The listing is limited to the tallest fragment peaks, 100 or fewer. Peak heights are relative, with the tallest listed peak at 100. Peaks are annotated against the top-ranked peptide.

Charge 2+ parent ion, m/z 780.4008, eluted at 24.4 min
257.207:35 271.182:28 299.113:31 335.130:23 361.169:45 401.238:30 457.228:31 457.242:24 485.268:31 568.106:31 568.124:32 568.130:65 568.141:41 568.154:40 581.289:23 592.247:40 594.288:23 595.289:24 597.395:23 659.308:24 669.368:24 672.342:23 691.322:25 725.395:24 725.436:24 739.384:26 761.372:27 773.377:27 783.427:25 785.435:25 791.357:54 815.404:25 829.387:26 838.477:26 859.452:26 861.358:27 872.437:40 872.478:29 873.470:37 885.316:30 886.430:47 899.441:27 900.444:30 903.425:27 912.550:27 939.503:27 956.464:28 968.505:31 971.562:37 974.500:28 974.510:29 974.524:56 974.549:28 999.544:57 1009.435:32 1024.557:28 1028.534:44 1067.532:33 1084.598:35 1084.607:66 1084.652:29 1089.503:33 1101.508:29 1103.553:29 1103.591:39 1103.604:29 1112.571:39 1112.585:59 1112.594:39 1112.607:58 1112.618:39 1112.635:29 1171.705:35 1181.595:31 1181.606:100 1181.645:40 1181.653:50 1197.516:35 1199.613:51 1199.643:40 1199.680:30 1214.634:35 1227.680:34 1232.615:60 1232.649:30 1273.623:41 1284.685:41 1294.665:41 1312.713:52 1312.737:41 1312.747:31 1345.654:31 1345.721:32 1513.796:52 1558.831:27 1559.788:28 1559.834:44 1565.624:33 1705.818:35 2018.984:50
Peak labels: y4 = 361.169, b4 = 457.228, y9 = 873.470, b8 = 900.444, y10 = 974.524, a10 = 1084.598, y11 = 1103.553, b10 = 1112.594, b11-18 = 1181.606, b11 = 1199.613, y12 = 1232.615, b12 = 1312.713, y13 = 1345.721, parent = 1559.788
Peptide: VDLEETGRVLSIGDG [almost certain, 99%]
Precursor mass error: +2.0 ppm
Explained intensity: 18%
Cleavages seen: 9 of 14
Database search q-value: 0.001
Protein: ATP synthase F(1) complex subunit alpha, mitochondrial (ATP5F1A, P25705)
Residues whose order the peaks leave open: V1-D2, G7-R8, V9-L10, G13-G15

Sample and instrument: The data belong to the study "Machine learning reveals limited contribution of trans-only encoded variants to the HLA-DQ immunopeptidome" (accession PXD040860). Sampled organism(s): Homo sapiens. Sample conditions: run type: fraction series; strain: IHW09090; material: HLA-homozygous B lymphoblastoid cells; medium: RPMI with 15% fetal bovine serum and sodium pyruvate; extract: HLA-DQ-bound peptides (SPVL3 antibody affinity eluate); fraction: RP-HPLC fraction 21. Data were acquired on peptides that had not been treated with a protease. Measured on TripleTOF 5600.